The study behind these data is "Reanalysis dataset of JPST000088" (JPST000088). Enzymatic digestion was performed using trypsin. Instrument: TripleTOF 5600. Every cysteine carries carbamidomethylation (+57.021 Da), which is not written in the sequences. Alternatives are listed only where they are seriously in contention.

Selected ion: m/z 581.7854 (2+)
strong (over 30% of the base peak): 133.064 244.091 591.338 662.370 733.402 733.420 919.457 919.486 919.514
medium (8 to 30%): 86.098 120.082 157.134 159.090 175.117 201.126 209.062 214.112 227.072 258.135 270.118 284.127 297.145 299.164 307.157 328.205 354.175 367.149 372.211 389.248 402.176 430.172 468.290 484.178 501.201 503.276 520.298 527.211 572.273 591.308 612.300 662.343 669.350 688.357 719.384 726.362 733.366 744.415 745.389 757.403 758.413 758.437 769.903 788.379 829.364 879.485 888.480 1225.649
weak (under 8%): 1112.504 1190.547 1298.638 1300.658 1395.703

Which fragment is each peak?
y1 (175.117) | y3 (389.248) | y4 (520.298) | y5 (591.338) | y6 (662.370) | y7 (733.402) | y8 (919.486) | b2 (244.091) | b3 (430.172) | b4 (501.201) | b4-NH3 (484.178) | a3 (402.176) | imm. L/I (86.098) | imm. W (159.090)

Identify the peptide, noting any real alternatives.
DQWAAAMTLR
Chance of being right: 99%
Competing matches: -